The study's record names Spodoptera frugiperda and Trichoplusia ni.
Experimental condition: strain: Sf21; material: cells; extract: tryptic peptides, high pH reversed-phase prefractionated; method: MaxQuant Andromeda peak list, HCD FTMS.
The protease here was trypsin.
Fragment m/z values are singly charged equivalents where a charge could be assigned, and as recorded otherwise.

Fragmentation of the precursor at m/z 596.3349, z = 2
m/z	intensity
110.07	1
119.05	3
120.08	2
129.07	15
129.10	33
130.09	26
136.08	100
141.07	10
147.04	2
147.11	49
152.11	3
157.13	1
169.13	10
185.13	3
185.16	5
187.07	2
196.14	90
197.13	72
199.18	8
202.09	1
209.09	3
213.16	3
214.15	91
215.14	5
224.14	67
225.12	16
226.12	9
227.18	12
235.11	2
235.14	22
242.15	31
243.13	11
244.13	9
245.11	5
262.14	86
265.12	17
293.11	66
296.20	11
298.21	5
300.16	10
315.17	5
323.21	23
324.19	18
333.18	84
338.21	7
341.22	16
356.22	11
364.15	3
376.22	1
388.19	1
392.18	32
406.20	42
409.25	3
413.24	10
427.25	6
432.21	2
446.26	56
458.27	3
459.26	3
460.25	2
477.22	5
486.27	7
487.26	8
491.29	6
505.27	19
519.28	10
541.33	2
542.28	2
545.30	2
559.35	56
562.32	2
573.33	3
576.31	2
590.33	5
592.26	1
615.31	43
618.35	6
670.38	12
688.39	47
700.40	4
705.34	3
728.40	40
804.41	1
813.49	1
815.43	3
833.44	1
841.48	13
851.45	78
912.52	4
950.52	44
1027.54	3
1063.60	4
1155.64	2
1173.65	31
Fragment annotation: 147.11 (y1 +K), 262.14 (y2 +D), 333.18 (y3 +A), 446.26 (y4 +L), 559.35 (y5 +L), 688.39 (y6 +E), 851.45 (y7 +Y), 950.52 (y8 +V), 1063.60 (y9 +L), 242.15 (b2 +QL), 341.22 (b3 +V), 129.10 (y1-H2O), 130.09 (y1-NH3), 244.13 (y2-H2O), 245.11 (y2-NH3), 315.17 (y3-H2O), 541.33 (y5-H2O), 670.38 (y6-H2O), 833.44 (y7-H2O), 224.14 (b2-H2O), 225.12 (b2-NH3), 323.21 (b3-H2O), 324.19 (b3-NH3), 486.27 (b4-H2O), 487.26 (b4-NH3), 615.31 (b5-H2O), 728.40 (b6-H2O), 841.48 (b7-H2O), 912.52 (b8-H2O), 1027.54 (b9-H2O), 214.15 (a2), 157.13 (internal LA-CO), 185.13 (internal LA), 185.16 (internal LV-CO), 187.07 (internal AD), 199.18 (internal LL-CO), 213.16 (internal LV), 215.14 (internal EL-CO), 227.18 (internal LL), 243.13 (internal EL), 265.12 (internal YE-CO), 293.11 (internal YE), 298.21 (internal LLA), 300.16 (internal LAD), 338.21 (internal ELL-H2O), 356.22 (internal ELL), 376.22 (internal LVY), 388.19 (internal YEL-H2O), 392.18 (internal VYE), 406.20 (internal YEL), 413.24 (internal LLAD), 427.25 (internal ELLA), 505.27 (internal LVYE), 519.28 (internal YELL), 136.08 (Y immonium)
Top hit: QLVYELLADK
Chance of being right: 99%
Mods: none
Chemical formula: C55H90N12O17
Monoisotopic mass: 1190.6547 Da
Mass error: +0.5 ppm
Explained intensity: 80%
Bonds covered: 9 of 9
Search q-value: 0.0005